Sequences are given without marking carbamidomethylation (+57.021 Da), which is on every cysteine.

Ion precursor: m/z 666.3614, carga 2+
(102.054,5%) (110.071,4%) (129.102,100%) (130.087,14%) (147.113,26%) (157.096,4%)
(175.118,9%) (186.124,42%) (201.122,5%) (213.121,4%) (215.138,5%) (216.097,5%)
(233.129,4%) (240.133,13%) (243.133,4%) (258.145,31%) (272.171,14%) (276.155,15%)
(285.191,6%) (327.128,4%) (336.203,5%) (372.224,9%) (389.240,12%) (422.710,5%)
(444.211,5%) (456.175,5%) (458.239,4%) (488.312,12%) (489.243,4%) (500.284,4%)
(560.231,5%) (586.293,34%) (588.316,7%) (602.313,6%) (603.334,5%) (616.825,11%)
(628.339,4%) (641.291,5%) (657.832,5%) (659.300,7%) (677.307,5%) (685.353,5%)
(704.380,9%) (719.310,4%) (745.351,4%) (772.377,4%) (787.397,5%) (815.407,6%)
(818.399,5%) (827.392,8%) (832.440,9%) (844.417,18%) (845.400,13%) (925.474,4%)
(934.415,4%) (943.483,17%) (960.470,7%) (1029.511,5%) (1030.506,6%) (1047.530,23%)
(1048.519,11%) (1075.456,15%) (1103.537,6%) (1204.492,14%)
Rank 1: VGKSQQTDVIEK
How sure: confident, 99%
Modifications: none; Molecular formula: C56H98N16O21; Theoretical neutral mass: 1330.7092 Da; Bond coverage: 11 of 11; Observed mass: 1330.708 Da; Order not fixed by the main ion series: none
Fragment annotation:
(102.054,5%)(imm(E)) (110.071,4%)(none) (129.102,100%)(a2) (130.087,14%)(y1-NH3) (147.113,26%)(y1) (157.096,4%)(b2)
(175.118,9%)(none) (186.124,42%)(internal GK) (201.122,5%)(none) (213.121,4%)(none) (215.138,5%)(internal IE-CO) (216.097,5%)(internal SQ)
(233.129,4%)(none) (240.133,13%)(none) (243.133,4%)(internal IE) (258.145,31%)(y2-H2O) (272.171,14%)(none) (276.155,15%)(y2)
(285.191,6%)(b3) (327.128,4%)(none) (336.203,5%)(none) (372.224,9%)(b4) (389.240,12%)(y3) (422.710,5%)(b8 2+)
(444.211,5%)(internal QTDV) (456.175,5%)(none) (458.239,4%)(none) (488.312,12%)(y4) (489.243,4%)(none) (500.284,4%)(b5)
(560.231,5%)(none) (586.293,34%)(none) (588.316,7%)(y10 2+) (602.313,6%)(none) (603.334,5%)(y5) (616.825,11%)(y11 2+)
(628.339,4%)(b6) (641.291,5%)(none) (657.832,5%)(none) (659.300,7%)(none) (677.307,5%)(none) (685.353,5%)(none)
(704.380,9%)(y6) (719.310,4%)(none) (745.351,4%)(none) (772.377,4%)(none) (787.397,5%)(none) (815.407,6%)(y7-NH3)
(818.399,5%)(none) (827.392,8%)(b8-NH3) (832.440,9%)(y7) (844.417,18%)(b8) (845.400,13%)(none) (925.474,4%)(b9-H2O)
(934.415,4%)(none) (943.483,17%)(b9) (960.470,7%)(none) (1029.511,5%)(y9-H2O) (1030.506,6%)(y9-NH3) (1047.530,23%)(y9)
(1048.519,11%)(none) (1075.456,15%)(none) (1103.537,6%)(none) (1204.492,14%)(none)

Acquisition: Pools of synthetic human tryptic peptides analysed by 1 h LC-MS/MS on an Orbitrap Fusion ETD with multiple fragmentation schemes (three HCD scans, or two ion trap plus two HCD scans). Sample details: run type: standard. The data were collected using HCD fragmentation. These are synthetic peptides, not a digest.